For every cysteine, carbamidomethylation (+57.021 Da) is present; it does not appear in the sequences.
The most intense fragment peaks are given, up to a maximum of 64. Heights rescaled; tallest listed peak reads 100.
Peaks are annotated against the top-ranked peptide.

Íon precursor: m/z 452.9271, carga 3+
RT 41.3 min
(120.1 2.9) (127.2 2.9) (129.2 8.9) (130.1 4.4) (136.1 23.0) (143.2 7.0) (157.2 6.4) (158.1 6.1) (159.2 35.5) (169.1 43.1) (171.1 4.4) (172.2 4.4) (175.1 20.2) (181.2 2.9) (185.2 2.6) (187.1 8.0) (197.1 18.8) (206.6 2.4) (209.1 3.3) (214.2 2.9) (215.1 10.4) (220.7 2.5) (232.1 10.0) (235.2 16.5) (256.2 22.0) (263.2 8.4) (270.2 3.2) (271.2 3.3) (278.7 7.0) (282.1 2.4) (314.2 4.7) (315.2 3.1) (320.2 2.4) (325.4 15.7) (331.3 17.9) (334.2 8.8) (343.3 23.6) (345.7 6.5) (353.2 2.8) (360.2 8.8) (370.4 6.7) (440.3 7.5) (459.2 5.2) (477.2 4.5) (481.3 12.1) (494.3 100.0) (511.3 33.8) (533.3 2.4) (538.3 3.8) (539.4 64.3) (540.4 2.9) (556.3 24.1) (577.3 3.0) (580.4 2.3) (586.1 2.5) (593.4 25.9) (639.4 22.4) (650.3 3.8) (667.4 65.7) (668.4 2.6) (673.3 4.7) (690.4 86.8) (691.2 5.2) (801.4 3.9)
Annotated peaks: 136.1 -> Y immonium; 157.2 -> y1-H2O; 159.2 -> a2; 169.1 -> b2-H2O; 175.1 -> y1; 187.1 -> b2; 214.2 -> y2-H2O; 215.1 -> y2-NH3; 232.1 -> y2; 314.2 -> y3-NH3; 325.4 -> b6-H2O(2+) or b3-H2O; 331.3 -> y3; 334.2 -> b6(2+); 343.3 -> b3; 345.7 -> y6(2+); 440.3 -> b4; 494.3 -> y4; 539.4 -> b5; 540.4 -> b5 isotope; 593.4 -> y5; 667.4 -> b6; 668.4 -> b6 isotope; 690.4 -> y6
Peptide matches:
1) SVRPVQPVYVGR [near certain]
Intensity explained: 67%
Bonds covered: 10 of 11
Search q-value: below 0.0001
From protein: 2-oxoglutarate dehydrogenase, mitochondrial (AB1Y20_005154, A0AB34J521)
Protein positions: 1078-1089
Protein's organism: Prymnesium parvum
Observed mass: 1355.759 Da
Order taken from the database: S1-V2

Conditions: The biological source of the sample is Prymnesium parvum. The sample: strain: 12B1; material: lyophilized cell pellet; extract: tryptic peptides (urea/SDS lysate). The proteins underwent trypsin digestion. These are HCD spectra acquired on Orbitrap Fusion. The fragment scans are low resolution (about ±0.5 m/z).